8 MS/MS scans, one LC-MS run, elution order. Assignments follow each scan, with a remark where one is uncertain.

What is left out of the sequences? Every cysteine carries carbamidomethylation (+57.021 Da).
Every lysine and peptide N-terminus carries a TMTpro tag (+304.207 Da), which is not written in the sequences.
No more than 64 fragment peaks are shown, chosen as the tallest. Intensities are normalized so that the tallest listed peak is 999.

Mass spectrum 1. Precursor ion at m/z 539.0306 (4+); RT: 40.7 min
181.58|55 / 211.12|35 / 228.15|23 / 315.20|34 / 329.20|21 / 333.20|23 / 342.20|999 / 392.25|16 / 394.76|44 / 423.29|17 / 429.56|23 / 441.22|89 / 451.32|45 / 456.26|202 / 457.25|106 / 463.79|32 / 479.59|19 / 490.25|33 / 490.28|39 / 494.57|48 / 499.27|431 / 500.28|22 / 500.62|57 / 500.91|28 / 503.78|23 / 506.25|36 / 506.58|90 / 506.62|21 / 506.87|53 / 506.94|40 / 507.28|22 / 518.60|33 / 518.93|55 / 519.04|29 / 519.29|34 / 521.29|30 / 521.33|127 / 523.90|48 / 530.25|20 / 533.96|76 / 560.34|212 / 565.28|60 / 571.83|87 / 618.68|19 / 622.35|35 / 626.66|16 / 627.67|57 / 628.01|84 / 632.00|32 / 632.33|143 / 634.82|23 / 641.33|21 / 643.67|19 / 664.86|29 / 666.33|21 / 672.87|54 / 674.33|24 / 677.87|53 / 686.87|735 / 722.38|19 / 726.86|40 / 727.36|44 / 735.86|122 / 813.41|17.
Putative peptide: SVS[Phospho]PLRSETEARPPSR
Conf.: firm, 98%
Monoisotopic mass: 2152.0962 Da | Share of listed intensity explained: 64%
Fragment annotation:
181.58|55 [?] / 211.12|35 [?] / 228.15|23 [internal AR] / 315.20|34 [?] / 329.20|21 [?] / 333.20|23 [y6-H2O++] / 342.20|999 [y6++] / 392.25|16 [b1] / 394.76|44 [?] / 423.29|17 [?] / 429.56|23 [?] / 441.22|89 [y15++++] / 451.32|45 [?] / 456.26|202 [y4] / 457.25|106 [y8++] / 463.79|32 [b6-H3PO4++] / 479.59|19 [?] / 490.25|33 [?] / 490.28|39 [?] / 494.57|48 [?] / 499.27|431 [y13+++] / 500.28|22 [?] / 500.62|57 [?] / 500.91|28 [?] / 503.78|23 [?] / 506.25|36 [?] / 506.58|90 [?] / 506.62|21 [?] / 506.87|53 [?] / 506.94|40 [?] / 507.28|22 [?] / 518.60|33 [?] / 518.93|55 [?] / 519.04|29 [?] / 519.29|34 [?] / 521.29|30 [?] / 521.33|127 [?] / 523.90|48 [?] / 530.25|20 [?] / 533.96|76 [?] / 560.34|212 [b3-H3PO4] / 565.28|60 [y10++] / 571.83|87 [b8-H3PO4++] / 618.68|19 [?] / 622.35|35 [b9-H3PO4++] / 626.66|16 [?] / 627.67|57 [?] / 628.01|84 [?] / 632.00|32 [?] / 632.33|143 [?] / 634.82|23 [y11-NH3++] / 641.33|21 [?] / 643.67|19 [?] / 664.86|29 [?] / 666.33|21 [?] / 672.87|54 [?] / 674.33|24 [?] / 677.87|53 [?] / 686.87|735 [b10-H3PO4++] / 722.38|19 [b11-H3PO4++] / 726.86|40 [b10-H2O++] / 727.36|44 [b10-H2O++ isotope] / 735.86|122 [b10++] / 813.41|17 [?].

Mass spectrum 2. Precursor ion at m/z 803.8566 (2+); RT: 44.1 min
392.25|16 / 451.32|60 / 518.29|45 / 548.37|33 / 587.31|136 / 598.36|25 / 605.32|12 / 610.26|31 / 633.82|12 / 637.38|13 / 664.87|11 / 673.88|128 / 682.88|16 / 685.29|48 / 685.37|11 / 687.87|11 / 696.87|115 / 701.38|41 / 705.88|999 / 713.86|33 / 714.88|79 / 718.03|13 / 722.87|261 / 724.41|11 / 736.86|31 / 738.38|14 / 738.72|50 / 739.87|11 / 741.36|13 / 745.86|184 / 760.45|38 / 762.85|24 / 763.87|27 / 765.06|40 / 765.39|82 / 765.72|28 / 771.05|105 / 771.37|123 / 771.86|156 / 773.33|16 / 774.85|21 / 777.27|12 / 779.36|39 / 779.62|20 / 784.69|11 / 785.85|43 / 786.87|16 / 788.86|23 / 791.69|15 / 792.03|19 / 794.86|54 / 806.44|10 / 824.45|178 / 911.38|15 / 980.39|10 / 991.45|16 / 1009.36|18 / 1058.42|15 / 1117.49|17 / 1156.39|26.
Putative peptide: SGS[Phospho]S[Phospho]PEM[Oxidation]K
Conf.: good, 90%
Monoisotopic mass: 1605.7008 Da | Share of listed intensity explained: 19%
Fragment annotation:
392.25|16 [b1] / 451.32|60 [y1] / 518.29|45 [b3-H3PO4] / 548.37|33 [?] / 587.31|136 [?] / 598.36|25 [y2] / 605.32|12 [?] / 610.26|31 [?] / 633.82|12 [?] / 637.38|13 [?] / 664.87|11 [?] / 673.88|128 [?] / 682.88|16 [?] / 685.29|48 [b4-H3PO4] / 685.37|11 [?] / 687.87|11 [?] / 696.87|115 [?] / 701.38|41 [?] / 705.88|999 [?] / 713.86|33 [?] / 714.88|79 [?] / 718.03|13 [?] / 722.87|261 [?] / 724.41|11 [?] / 736.86|31 [?] / 738.38|14 [?] / 738.72|50 [?] / 739.87|11 [?] / 741.36|13 [?] / 745.86|184 [?] / 760.45|38 [y4-CH4SO] / 762.85|24 [?] / 763.87|27 [?] / 765.06|40 [?] / 765.39|82 [?] / 765.72|28 [?] / 771.05|105 [?] / 771.37|123 [?] / 771.86|156 [precursor-CH4SO++] / 773.33|16 [?] / 774.85|21 [?] / 777.27|12 [?] / 779.36|39 [?] / 779.62|20 [?] / 784.69|11 [?] / 785.85|43 [?] / 786.87|16 [?] / 788.86|23 [?] / 791.69|15 [?] / 792.03|19 [?] / 794.86|54 [?] / 806.44|10 [y4-H2O] / 824.45|178 [y4] / 911.38|15 [b6-H3PO4] / 980.39|10 [?] / 991.45|16 [y5] / 1009.36|18 [b6] / 1058.42|15 [b7-H3PO4] / 1117.49|17 [y7-H3PO4] / 1156.39|26 [b7].

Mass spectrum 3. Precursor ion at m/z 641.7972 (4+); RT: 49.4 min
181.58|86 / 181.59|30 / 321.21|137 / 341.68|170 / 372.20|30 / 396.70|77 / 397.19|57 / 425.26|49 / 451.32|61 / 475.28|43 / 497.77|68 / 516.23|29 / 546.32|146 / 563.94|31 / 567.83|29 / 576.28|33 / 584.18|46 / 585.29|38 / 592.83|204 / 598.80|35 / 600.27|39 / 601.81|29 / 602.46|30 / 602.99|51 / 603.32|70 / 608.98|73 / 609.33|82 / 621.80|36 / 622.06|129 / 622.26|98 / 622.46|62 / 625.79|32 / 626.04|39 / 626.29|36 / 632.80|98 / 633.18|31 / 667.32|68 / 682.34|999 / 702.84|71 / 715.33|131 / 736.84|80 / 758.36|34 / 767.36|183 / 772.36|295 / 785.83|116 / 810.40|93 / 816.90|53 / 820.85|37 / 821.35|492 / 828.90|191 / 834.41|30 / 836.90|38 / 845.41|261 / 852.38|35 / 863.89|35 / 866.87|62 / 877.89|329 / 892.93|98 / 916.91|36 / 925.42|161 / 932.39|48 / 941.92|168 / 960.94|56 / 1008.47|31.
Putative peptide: S[Phospho]TAACGVEAHSDAIQPCHIR
Conf.: good, 85%
Competing matches: ST[Phospho]AACGVEAHSDAIQPCHIR - speculative, 15%
Monoisotopic mass: 2563.1633 Da | Share of listed intensity explained: 72%
Fragment annotation under the best match:
181.58|86 [?] / 181.59|30 [?] / 321.21|137 [?] / 341.68|170 [y5++] / 372.20|30 [?] / 396.70|77 [?] / 397.19|57 [y6-NH3++] / 425.26|49 [y3] / 451.32|61 [?] / 475.28|43 [b2-H3PO4] / 497.77|68 [y8++] / 516.23|29 [?] / 546.32|146 [b3-H3PO4] / 563.94|31 [y15+++] / 567.83|29 [?] / 576.28|33 [?] / 584.18|46 [?] / 585.29|38 [y4] / 592.83|204 [?] / 598.80|35 [y10++] / 600.27|39 [?] / 601.81|29 [?] / 602.46|30 [?] / 602.99|51 [?] / 603.32|70 [?] / 608.98|73 [?] / 609.33|82 [?] / 621.80|36 [?] / 622.06|129 [?] / 622.26|98 [?] / 622.46|62 [?] / 625.79|32 [?] / 626.04|39 [?] / 626.29|36 [b3-H2O] / 632.80|98 [?] / 633.18|31 [?] / 667.32|68 [y11++] / 682.34|999 [y5] / 702.84|71 [y12++] / 715.33|131 [b4] / 736.84|80 [b12-H3PO4++] / 758.36|34 [y13-H2O++] / 767.36|183 [y13++] / 772.36|295 [b13-H3PO4++] / 785.83|116 [b12++] / 810.40|93 [y6] / 816.90|53 [y14++] / 820.85|37 [?] / 821.35|492 [b13++] / 828.90|191 [b14-H3PO4++] / 834.41|30 [b6-H3PO4] / 836.90|38 [y15-NH3++] / 845.41|261 [y15++] / 852.38|35 [?] / 863.89|35 [?] / 866.87|62 [?] / 877.89|329 [b14++] / 892.93|98 [b15-H3PO4++] / 916.91|36 [y16-NH3++] / 925.42|161 [y16++] / 932.39|48 [b6] / 941.92|168 [b15++] / 960.94|56 [y17++] / 1008.47|31 [?].

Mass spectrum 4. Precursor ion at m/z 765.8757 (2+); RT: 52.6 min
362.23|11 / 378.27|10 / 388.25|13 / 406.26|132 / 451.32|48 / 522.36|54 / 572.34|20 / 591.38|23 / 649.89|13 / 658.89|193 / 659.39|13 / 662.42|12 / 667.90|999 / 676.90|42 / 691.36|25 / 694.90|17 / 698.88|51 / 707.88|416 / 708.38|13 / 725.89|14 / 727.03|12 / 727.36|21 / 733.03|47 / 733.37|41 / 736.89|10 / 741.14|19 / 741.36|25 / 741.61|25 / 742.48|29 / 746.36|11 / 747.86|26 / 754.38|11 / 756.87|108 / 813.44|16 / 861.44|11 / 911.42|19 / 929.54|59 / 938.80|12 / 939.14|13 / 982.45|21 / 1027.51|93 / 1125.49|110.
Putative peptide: TPS[Phospho]TAS[Phospho]AK
Conf.: good, 90%
Monoisotopic mass: 1529.7389 Da | Share of listed intensity explained: 23%
Fragment annotation:
362.23|11 [?] / 378.27|10 [a1] / 388.25|13 [?] / 406.26|132 [b1] / 451.32|48 [y1] / 522.36|54 [y2] / 572.34|20 [b3-H3PO4] / 591.38|23 [y3-H3PO4] / 649.89|13 [?] / 658.89|193 [?] / 659.39|13 [?] / 662.42|12 [y4-H3PO4] / 667.90|999 [?] / 676.90|42 [?] / 691.36|25 [?] / 694.90|17 [?] / 698.88|51 [?] / 707.88|416 [?] / 708.38|13 [?] / 725.89|14 [?] / 727.03|12 [?] / 727.36|21 [?] / 733.03|47 [?] / 733.37|41 [?] / 736.89|10 [?] / 741.14|19 [?] / 741.36|25 [?] / 741.61|25 [?] / 742.48|29 [?] / 746.36|11 [?] / 747.86|26 [?] / 754.38|11 [?] / 756.87|108 [precursor-H2O++] / 813.44|16 [?] / 861.44|11 [y5] / 911.42|19 [b6-H3PO4] / 929.54|59 [?] / 938.80|12 [?] / 939.14|13 [?] / 982.45|21 [b7-H3PO4] / 1027.51|93 [y7-H3PO4] / 1125.49|110 [y7].

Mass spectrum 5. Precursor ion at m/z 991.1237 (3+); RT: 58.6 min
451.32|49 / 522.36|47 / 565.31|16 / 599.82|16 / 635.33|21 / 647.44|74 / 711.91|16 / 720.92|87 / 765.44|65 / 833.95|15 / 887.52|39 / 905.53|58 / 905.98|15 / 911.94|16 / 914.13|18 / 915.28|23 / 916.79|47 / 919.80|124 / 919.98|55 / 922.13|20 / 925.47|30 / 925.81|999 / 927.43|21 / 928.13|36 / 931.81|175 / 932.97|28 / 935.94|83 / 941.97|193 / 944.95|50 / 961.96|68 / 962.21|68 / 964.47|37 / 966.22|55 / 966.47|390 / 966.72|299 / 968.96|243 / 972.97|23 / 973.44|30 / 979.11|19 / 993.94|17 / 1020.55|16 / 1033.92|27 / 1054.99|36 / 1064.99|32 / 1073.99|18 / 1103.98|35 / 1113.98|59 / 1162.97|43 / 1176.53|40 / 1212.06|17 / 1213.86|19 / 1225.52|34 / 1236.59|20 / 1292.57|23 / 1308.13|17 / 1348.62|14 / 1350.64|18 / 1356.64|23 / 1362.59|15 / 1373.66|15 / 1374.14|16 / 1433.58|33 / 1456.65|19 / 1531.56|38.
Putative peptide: ERAERGGS[Phospho]S[Phospho]GEELEDEEPVK
Conf.: good, 90%
Monoisotopic mass: 2970.3506 Da | Share of listed intensity explained: 10%
Fragment annotation:
451.32|49 [y1] / 522.36|47 [?] / 565.31|16 [b8-H3PO4++] / 599.82|16 [?] / 635.33|21 [?] / 647.44|74 [y3] / 711.91|16 [?] / 720.92|87 [?] / 765.44|65 [?] / 833.95|15 [?] / 887.52|39 [y5-H2O] / 905.53|58 [y5] / 905.98|15 [?] / 911.94|16 [?] / 914.13|18 [?] / 915.28|23 [?] / 916.79|47 [?] / 919.80|124 [?] / 919.98|55 [?] / 922.13|20 [?] / 925.47|30 [?] / 925.81|999 [?] / 927.43|21 [b14-H3PO4++] / 928.13|36 [?] / 931.81|175 [?] / 932.97|28 [?] / 935.94|83 [?] / 941.97|193 [?] / 944.95|50 [?] / 961.96|68 [?] / 962.21|68 [?] / 964.47|37 [?] / 966.22|55 [?] / 966.47|390 [?] / 966.72|299 [?] / 968.96|243 [?] / 972.97|23 [?] / 973.44|30 [?] / 979.11|19 [?] / 993.94|17 [?] / 1020.55|16 [y6] / 1033.92|27 [b15++] / 1054.99|36 [?] / 1064.99|32 [?] / 1073.99|18 [?] / 1103.98|35 [?] / 1113.98|59 [b17-H3PO4++] / 1162.97|43 [b17++] / 1176.53|40 [?] / 1212.06|17 [?] / 1213.86|19 [?] / 1225.52|34 [?] / 1236.59|20 [?] / 1292.57|23 [?] / 1308.13|17 [?] / 1348.62|14 [?] / 1350.64|18 [?] / 1356.64|23 [?] / 1362.59|15 [?] / 1373.66|15 [?] / 1374.14|16 [?] / 1433.58|33 [b10-H2O] / 1456.65|19 [?] / 1531.56|38 [?].

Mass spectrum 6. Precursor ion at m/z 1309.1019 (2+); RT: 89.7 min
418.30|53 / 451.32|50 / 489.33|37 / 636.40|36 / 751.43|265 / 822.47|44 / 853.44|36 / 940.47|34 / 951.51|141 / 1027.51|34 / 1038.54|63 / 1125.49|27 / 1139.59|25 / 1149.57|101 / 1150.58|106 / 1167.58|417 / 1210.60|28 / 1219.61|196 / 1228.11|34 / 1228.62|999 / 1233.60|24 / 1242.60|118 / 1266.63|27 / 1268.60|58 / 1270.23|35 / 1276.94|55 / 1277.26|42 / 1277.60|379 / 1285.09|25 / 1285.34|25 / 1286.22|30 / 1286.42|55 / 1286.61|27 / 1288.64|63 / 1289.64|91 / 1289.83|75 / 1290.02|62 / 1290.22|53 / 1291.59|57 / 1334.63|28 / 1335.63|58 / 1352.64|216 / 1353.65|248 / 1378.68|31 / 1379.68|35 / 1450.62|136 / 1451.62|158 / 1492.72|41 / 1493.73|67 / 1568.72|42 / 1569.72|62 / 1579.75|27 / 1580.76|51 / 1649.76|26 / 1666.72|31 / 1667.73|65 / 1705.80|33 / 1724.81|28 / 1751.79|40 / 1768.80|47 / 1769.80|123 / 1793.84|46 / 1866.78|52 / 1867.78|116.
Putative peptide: IAFDAESEPNNSSGS[Phospho]M[Oxidation]EK
Conf.: fair, 70%
Competing matches: IAFDAESEPNNSS[Phospho]GSM[Oxidation]EK - speculative, 30%
Fragment annotation under the best match:
418.30|53 [b1] / 451.32|50 [y1] / 489.33|37 [b2] / 636.40|36 [b3] / 751.43|265 [b4] / 822.47|44 [b5] / 853.44|36 [y5-H3PO4] / 940.47|34 [y6-H3PO4] / 951.51|141 [b6] / 1027.51|34 [y7-H3PO4] / 1038.54|63 [b7] / 1125.49|27 [y7] / 1139.59|25 [a8] / 1149.57|101 [b8-H2O] / 1150.58|106 [b8-H2O isotope] / 1167.58|417 [b8] / 1210.60|28 [?] / 1219.61|196 [?] / 1228.11|34 [?] / 1228.62|999 [?] / 1233.60|24 [?] / 1242.60|118 [?] / 1266.63|27 [?] / 1268.60|58 [?] / 1270.23|35 [?] / 1276.94|55 [?] / 1277.26|42 [?] / 1277.60|379 [?] / 1285.09|25 [?] / 1285.34|25 [?] / 1286.22|30 [?] / 1286.42|55 [?] / 1286.61|27 [?] / 1288.64|63 [?] / 1289.64|91 [?] / 1289.83|75 [?] / 1290.02|62 [?] / 1290.22|53 [?] / 1291.59|57 [?] / 1334.63|28 [?] / 1335.63|58 [?] / 1352.64|216 [y10-H3PO4] / 1353.65|248 [y10-H3PO4 isotope] / 1378.68|31 [b10] / 1379.68|35 [b10 isotope] / 1450.62|136 [y10] / 1451.62|158 [y10 isotope] / 1492.72|41 [b11] / 1493.73|67 [b11 isotope] / 1568.72|42 [y12-H3PO4] / 1569.72|62 [y12-H3PO4 isotope] / 1579.75|27 [b12] / 1580.76|51 [b12 isotope] / 1649.76|26 [b13-NH3] / 1666.72|31 [?] / 1667.73|65 [?] / 1705.80|33 [b14-H2O] / 1724.81|28 [?] / 1751.79|40 [?] / 1768.80|47 [y14-H3PO4] / 1769.80|123 [?] / 1793.84|46 [?] / 1866.78|52 [y14] / 1867.78|116 [?].

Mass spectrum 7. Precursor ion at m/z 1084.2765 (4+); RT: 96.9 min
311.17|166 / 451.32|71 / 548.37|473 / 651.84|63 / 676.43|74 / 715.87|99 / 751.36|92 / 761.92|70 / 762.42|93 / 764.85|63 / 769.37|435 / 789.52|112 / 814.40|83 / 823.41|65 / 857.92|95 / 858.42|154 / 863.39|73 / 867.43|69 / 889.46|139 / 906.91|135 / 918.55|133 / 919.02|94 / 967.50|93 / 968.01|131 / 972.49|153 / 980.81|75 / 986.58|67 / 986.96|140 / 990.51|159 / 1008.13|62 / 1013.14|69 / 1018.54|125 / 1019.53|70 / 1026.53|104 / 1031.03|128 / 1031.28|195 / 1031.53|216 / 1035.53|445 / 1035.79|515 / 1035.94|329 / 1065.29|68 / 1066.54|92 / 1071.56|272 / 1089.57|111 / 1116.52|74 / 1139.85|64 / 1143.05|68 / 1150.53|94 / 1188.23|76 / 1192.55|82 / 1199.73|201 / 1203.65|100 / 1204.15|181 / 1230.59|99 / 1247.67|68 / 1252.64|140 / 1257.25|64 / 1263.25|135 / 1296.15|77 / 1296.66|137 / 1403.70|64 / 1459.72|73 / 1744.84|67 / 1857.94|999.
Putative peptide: TS[Phospho]SVVEEHFQGSASPTEAATPAAGDRS[Phospho]PALEIQPK
Conf.: tentative, 40%
Competing matches: TSS[Phospho]VVEEHFQGSASPTEAATPAAGDRS[Phospho]PALEIQPK - speculative, 35%; T[Phospho]SSVVEEHFQGSASPTEAATPAAGDRS[Phospho]PALEIQPK - speculative, 10%; anything else - speculative, 15%
Fragment annotation under the best match:
311.17|166 [?] / 451.32|71 [y1] / 548.37|473 [y2] / 651.84|63 [b9-H3PO4++] / 676.43|74 [y3] / 715.87|99 [b10-H3PO4++] / 751.36|92 [?] / 761.92|70 [y10++] / 762.42|93 [y10++ isotope] / 764.85|63 [b10++] / 769.37|435 [?] / 789.52|112 [y4] / 814.40|83 [?] / 823.41|65 [b13-H3PO4++] / 857.92|95 [?] / 858.42|154 [b5] / 863.39|73 [b13-H2O++] / 867.43|69 [?] / 889.46|139 [?] / 906.91|135 [b14-H2O++] / 918.55|133 [?] / 919.02|94 [?] / 967.50|93 [y15++] / 968.01|131 [y15++ isotope] / 972.49|153 [?] / 980.81|75 [?] / 986.58|67 [?] / 986.96|140 [?] / 990.51|159 [?] / 1008.13|62 [?] / 1013.14|69 [?] / 1018.54|125 [b7-H3PO4] / 1019.53|70 [?] / 1026.53|104 [?] / 1031.03|128 [?] / 1031.28|195 [?] / 1031.53|216 [?] / 1035.53|445 [?] / 1035.79|515 [?] / 1035.94|329 [?] / 1065.29|68 [?] / 1066.54|92 [?] / 1071.56|272 [?] / 1089.57|111 [?] / 1116.52|74 [b7] / 1139.85|64 [?] / 1143.05|68 [?] / 1150.53|94 [b19++] / 1188.23|76 [?] / 1192.55|82 [b20-NH3++] / 1199.73|201 [y8] / 1203.65|100 [y21-H3PO4++] / 1204.15|181 [y21-H3PO4++ isotope] / 1230.59|99 [?] / 1247.67|68 [?] / 1252.64|140 [y21++] / 1257.25|64 [?] / 1263.25|135 [?] / 1296.15|77 [y22++] / 1296.66|137 [y22++ isotope] / 1403.70|64 [y25++] / 1459.72|73 [?] / 1744.84|67 [?] / 1857.94|999 [?].

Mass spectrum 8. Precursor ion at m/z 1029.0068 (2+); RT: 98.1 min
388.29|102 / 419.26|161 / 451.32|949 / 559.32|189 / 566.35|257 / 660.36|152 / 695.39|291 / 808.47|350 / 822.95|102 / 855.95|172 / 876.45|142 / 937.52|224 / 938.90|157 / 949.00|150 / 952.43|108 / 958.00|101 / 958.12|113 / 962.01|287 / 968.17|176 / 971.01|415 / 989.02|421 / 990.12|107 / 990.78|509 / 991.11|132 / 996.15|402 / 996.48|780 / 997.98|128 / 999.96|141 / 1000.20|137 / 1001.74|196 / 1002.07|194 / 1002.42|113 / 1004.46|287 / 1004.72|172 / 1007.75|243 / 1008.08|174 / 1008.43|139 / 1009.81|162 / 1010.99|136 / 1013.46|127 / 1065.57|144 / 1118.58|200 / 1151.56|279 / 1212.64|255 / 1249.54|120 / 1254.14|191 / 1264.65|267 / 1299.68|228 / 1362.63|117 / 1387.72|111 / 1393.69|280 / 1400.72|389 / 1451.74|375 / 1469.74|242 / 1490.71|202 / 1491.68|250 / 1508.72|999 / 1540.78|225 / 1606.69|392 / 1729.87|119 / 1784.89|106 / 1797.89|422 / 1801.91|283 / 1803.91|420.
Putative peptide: NAS[Phospho]TSFQELEDK
Conf.: good, 95%
Monoisotopic mass: 2056.0011 Da | Share of listed intensity explained: 42%
Fragment annotation:
388.29|102 [?] / 419.26|161 [b1] / 451.32|949 [y1] / 559.32|189 [b3-H3PO4] / 566.35|257 [y2] / 660.36|152 [b4-H3PO4] / 695.39|291 [y3] / 808.47|350 [y4] / 822.95|102 [?] / 855.95|172 [?] / 876.45|142 [?] / 937.52|224 [y5] / 938.90|157 [?] / 949.00|150 [?] / 952.43|108 [?] / 958.00|101 [?] / 958.12|113 [?] / 962.01|287 [?] / 968.17|176 [?] / 971.01|415 [?] / 989.02|421 [?] / 990.12|107 [?] / 990.78|509 [?] / 991.11|132 [?] / 996.15|402 [?] / 996.48|780 [?] / 997.98|128 [?] / 999.96|141 [?] / 1000.20|137 [?] / 1001.74|196 [?] / 1002.07|194 [?] / 1002.42|113 [?] / 1004.46|287 [?] / 1004.72|172 [?] / 1007.75|243 [?] / 1008.08|174 [?] / 1008.43|139 [?] / 1009.81|162 [?] / 1010.99|136 [?] / 1013.46|127 [?] / 1065.57|144 [y6] / 1118.58|200 [?] / 1151.56|279 [b8-H3PO4] / 1212.64|255 [y7] / 1249.54|120 [b8] / 1254.14|191 [?] / 1264.65|267 [b9-H3PO4] / 1299.68|228 [y8] / 1362.63|117 [b9] / 1387.72|111 [?] / 1393.69|280 [b10-H3PO4] / 1400.72|389 [y9] / 1451.74|375 [?] / 1469.74|242 [y10-H3PO4] / 1490.71|202 [?] / 1491.68|250 [b10] / 1508.72|999 [b11-H3PO4] / 1540.78|225 [y11-H3PO4] / 1606.69|392 [b11] / 1729.87|119 [?] / 1784.89|106 [?] / 1797.89|422 [?] / 1801.91|283 [?] / 1803.91|420 [?].

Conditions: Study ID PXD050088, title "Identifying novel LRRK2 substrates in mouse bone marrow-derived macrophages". In terms of species, the sample is from Mus musculus. Cells lysed in urea buffer, reduced, alkylated, digested with LysC and trypsin, TMTpro 16-plex labelled and pooled. Phosphopeptides enriched by sequential metal oxide affinity chromatography (SMOAC), basic reversed-phase fractionated, analysed on an Orbitrap Eclipse with HCD MS2 or SPS MS3. Recorded for this sample: material: bone marrow-derived macrophages. enzyme=trypsin. MS2 spectra: CID, acquired on Orbitrap Eclipse.